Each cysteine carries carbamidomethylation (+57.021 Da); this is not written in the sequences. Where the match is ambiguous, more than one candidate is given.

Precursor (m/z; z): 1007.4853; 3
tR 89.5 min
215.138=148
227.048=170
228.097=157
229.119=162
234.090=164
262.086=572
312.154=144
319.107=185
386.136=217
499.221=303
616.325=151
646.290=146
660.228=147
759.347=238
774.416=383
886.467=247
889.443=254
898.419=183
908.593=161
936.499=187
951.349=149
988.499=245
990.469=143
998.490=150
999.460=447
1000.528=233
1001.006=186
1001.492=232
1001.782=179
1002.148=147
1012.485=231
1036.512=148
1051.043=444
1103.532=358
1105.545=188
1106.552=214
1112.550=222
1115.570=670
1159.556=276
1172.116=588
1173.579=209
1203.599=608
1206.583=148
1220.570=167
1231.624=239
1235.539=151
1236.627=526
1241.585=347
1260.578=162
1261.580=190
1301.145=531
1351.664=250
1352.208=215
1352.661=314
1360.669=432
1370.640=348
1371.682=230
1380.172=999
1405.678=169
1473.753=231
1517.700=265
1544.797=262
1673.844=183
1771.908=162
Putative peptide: TCGTEELETEVVQAIEKDVDASLEAQR, confident, 99%
Molecular formula: C124H206N34O51S
Calculated monoisotopic mass: 3019.4292 Da
Precursor mass error: +1.6 ppm
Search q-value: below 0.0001
Protein's organism: Nasonia vitripennis
Order taken from the database: T1-C2, E10-V11, V12-Q13, S22-R27
Matched peaks: 1380.172 is y25 2+, 1115.570 is y20 2+, 1172.116 is y21 2+, 262.086 is b2, 1301.145 is y23 2+, 1236.627 is y22 2+, 1051.043 is y19 2+, 1360.669 is y12, 774.416 is y7, 1103.532 is y10, 1159.556 is b21 2+, 1544.797 is y14, 889.443 is y8, 1351.664 is y24 2+, 886.467 is y16 2+, 988.499 is y9, 1231.624 is y11, 1000.528 is y18 2+, 1001.492 is parent-H2O 3+, 1473.753 is y13, 1371.682 is y25-NH3 2+, 1106.552 is y20-H2O 2+, 319.107 is b3, 234.090 is a2, 229.119 is int EV, 1771.908 is y16, 616.325 is y11 2+, 660.228 is b6-H2O

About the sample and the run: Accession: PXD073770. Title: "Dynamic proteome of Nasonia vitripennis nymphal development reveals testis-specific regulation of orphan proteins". Biological source: Nasonia vitripennis. For digestion, trypsin was used. The peptides were measured on Q Exactive HF.